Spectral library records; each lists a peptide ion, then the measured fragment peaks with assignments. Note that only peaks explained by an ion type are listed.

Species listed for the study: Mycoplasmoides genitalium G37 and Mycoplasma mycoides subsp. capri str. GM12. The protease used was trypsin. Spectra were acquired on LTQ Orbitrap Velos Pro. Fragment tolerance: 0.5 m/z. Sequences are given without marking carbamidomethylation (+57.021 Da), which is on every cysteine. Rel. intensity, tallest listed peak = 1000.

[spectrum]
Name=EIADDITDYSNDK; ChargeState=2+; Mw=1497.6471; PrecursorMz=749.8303
m/z, Height, assignment
463.17, 257, y4
526.26, 417, b5-H2O
626.34, 334, y5
639.34, 331, b6-H2O
842.43, 1000, y7
955.52, 174, y8
1070.52, 238, y9
1185.69, 166, y10
1256.69, 459, y11
Estimated probability: 99%

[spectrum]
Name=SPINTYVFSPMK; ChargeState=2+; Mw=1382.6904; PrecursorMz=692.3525
m/z, Height, assignment
462.26, 409, y4
609.34, 382, y5
708.35, 336, y6
775.43, 220, b7
871.52, 580, y7
905.52, 229, b8-NH3
972.52, 504, y8
1086.60, 1000, y9
1199.69, 294, y10
1296.69, 461, y11
Estimated probability: 99%

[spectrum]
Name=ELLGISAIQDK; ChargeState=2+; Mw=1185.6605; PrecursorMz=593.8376
m/z, Height, assignment
395.26, 139, b4-H2O
503.34, 99, y4
508.34, 250, b5-H2O
526.43, 135, b5
574.34, 120, y5
661.43, 1000, y6
774.51, 111, y7
831.60, 326, y8
944.69, 410, y9
Estimated probability: 99%